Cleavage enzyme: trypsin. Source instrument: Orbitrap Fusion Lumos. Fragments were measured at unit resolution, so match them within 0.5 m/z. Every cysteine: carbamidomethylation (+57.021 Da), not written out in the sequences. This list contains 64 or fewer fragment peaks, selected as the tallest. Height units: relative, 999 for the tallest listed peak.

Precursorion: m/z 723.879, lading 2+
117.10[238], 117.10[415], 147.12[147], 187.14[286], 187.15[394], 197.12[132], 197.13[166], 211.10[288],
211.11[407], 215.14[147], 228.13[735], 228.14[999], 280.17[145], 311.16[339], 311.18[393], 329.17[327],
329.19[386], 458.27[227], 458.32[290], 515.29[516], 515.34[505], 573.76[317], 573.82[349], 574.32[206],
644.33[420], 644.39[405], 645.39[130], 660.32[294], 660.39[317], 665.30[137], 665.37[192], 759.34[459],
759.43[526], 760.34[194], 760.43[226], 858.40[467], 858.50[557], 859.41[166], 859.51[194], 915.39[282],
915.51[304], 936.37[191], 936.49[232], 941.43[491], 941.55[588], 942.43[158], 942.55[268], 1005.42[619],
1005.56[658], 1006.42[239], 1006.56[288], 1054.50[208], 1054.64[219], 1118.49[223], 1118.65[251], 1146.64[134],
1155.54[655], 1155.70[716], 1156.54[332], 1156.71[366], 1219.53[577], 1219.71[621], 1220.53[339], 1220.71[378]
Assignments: 147.12 = y1 +K | 458.32 = y4 +PTL | 515.29 = y5 +G | 644.33 = y6 +E | 759.43 = y7 +D | 858.50 = y8 +V | 1005.56 = y9 +M(+15.99) | 1118.65 = y10 +I | 1219.71 = y11 +T | 228.14 = b2 +VQ | 329.19 = b3 +T | 665.37 = y12-18^2 | 211.11 = b2-17 | 311.18 = b3-18 | 915.39 = b8-17 | 760.34 = y7+i | 859.41 = y8+i | 1006.42 = y9+i | 1220.53 = y11+i
Proposed sequence: VQTIM(+15.99)VDEGPTLK, probability 99%
Modifications: oxidation on M5
Elemental formula: C62H107N15O22S
Matched intensity: 34%